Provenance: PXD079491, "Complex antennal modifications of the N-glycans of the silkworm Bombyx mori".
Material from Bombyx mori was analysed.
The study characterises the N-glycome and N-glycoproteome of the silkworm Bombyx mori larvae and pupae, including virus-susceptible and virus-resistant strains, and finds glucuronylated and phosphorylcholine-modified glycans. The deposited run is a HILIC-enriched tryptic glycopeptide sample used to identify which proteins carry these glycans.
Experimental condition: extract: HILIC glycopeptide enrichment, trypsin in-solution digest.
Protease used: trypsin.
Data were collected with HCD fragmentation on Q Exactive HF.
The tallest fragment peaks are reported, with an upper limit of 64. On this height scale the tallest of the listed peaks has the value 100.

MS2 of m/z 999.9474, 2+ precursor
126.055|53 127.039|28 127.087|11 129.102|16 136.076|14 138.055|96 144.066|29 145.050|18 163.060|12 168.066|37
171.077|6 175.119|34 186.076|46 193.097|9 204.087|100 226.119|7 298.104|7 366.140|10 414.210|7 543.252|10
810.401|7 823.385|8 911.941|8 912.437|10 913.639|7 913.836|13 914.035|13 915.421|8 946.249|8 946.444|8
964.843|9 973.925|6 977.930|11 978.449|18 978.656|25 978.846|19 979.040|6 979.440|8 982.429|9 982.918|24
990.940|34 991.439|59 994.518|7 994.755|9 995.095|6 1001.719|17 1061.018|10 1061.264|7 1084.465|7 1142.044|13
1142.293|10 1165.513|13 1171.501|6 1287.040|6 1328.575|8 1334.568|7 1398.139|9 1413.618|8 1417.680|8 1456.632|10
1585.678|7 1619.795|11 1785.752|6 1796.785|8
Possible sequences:
1. [Carbamidomethyl]-RAEEQYSYSYSSTSQR 0.65
Observed mass: 1997.880 Da
Ion assignments:
Y immonium 136.076
y1+ 175.119
b3+ 414.210
b4+ 543.252
y8+ 915.421
parent-H2O++ 990.940
parent-NH3++ 991.439
b8+ 1084.465
y10+ 1165.513
b9+ 1171.501
y11+ 1328.575
b10+ 1334.568
y12+ 1456.632
y13+ 1585.678
y15+ 1785.752